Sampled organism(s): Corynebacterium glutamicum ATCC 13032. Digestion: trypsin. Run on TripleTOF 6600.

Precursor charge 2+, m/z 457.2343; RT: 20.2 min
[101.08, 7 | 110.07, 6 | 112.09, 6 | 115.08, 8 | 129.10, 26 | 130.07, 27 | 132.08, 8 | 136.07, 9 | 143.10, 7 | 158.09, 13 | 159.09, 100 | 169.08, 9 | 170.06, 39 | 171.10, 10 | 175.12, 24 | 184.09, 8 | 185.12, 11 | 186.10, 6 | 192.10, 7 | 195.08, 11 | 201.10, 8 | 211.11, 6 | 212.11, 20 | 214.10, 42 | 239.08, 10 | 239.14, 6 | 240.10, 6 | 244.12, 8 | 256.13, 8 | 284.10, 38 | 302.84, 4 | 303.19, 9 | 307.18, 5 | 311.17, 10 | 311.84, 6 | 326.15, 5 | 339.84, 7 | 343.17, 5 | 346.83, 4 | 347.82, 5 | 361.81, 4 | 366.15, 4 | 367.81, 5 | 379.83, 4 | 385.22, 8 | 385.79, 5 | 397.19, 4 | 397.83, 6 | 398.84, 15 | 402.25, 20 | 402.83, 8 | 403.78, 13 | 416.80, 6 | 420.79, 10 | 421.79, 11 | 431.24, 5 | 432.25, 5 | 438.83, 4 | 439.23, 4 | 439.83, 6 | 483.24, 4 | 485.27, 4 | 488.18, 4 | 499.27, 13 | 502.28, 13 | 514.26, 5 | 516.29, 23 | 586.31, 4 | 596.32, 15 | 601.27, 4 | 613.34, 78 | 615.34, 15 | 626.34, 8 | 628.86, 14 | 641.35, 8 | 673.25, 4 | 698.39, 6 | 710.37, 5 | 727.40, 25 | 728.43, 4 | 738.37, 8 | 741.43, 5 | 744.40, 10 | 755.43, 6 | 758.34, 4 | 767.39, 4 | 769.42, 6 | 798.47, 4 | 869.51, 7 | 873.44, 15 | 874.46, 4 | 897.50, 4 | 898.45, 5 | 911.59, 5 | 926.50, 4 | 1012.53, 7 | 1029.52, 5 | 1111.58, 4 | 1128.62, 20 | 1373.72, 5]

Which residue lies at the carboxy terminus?
R, that is, arginine.

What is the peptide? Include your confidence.
WNPNVQR
Posterior probability: 99%

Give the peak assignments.
y1 = 175.12 | y2 = 303.19 | y3 = 402.25 | y4 = 516.29 | y5 = 613.34 | y5(2+) = 307.18 | y6 = 727.40 | y1-NH3 = 158.09 | y3-NH3 = 385.22 | y4-NH3 = 499.27 | y5-NH3 = 596.32 | y6-NH3 = 710.37 | b2-NH3 = 284.10 | internal NPN = 326.15 | R-NH3 immonium = 112.09 | W immonium = 159.09

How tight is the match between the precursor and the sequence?
The m/z calculates to 457.2356, so the error is -2.8 ppm.